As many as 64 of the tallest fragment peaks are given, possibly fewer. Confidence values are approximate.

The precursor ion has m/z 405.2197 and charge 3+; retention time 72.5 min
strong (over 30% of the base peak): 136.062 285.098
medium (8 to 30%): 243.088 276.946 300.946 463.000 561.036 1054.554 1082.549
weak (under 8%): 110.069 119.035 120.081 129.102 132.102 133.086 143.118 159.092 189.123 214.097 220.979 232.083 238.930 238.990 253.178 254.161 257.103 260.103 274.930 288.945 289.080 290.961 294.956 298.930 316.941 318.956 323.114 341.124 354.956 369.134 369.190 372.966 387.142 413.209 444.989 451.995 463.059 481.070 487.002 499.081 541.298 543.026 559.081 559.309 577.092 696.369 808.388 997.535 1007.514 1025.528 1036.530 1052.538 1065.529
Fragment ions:
132.10  y1+ +L
189.12  y2+ +G
254.16  b2+ +RP
369.19  b3+ +D
413.21  b6++ +WNR
1025.53  b8+ +LS
1082.55  b9+ +G
808.39  b6-NH3+
1007.51  b8-H2O+
1065.53  b9-NH3+
997.54  a8+
1054.55  a9+
159.09  W immonium
Peptide call: RPDWNRLSGL (prob. 0.90)
Modifications: none
Elemental formula: C53H84N18O15
Calculated monoisotopic mass: 1212.6364 Da
Intensity explained: 16%
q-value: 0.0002
Species: Homo sapiens
Measured neutral mass: 1212.637 Da
Residues whose order the peaks leave open: R1-P2, W4-R6, L7-S8

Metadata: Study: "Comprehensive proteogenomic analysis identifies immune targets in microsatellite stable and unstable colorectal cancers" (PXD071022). Sample: Homo sapiens. Conditions of this sample: material: primary tumor tissue (colon); clinical group: colorectal adenocarcinoma; extract: HLA class I peptides (W6/32 immunoprecipitation). Peptides analyzed as is, no protease digest. MS/MS acquired on Orbitrap Ascend.